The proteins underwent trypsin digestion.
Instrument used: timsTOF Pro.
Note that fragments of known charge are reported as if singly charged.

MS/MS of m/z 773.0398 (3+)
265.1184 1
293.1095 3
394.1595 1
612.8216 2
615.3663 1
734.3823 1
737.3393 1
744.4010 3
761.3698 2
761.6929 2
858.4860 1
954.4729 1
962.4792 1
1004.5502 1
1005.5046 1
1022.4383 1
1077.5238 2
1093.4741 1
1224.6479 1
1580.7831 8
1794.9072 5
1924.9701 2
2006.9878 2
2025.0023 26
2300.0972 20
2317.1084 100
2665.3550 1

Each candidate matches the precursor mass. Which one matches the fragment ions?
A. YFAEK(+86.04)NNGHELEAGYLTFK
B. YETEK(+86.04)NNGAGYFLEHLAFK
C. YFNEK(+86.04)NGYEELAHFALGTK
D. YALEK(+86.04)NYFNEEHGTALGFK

B

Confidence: good
Annotated peaks: 265.1184: a2; 293.1095: b2; 394.1595: b3; 612.8216: y10++; 737.3393: b5; 744.4010: y6; 962.4792: y16++; 1004.5502: y8; 1022.4383: b8; 1077.5238: y18++; 1093.4741: b9; 1224.6479: y10; 1580.7831: y14; 1794.9072: y15; 2006.9878: y17-H2O; 2025.0023: y17; 2317.1084: precursor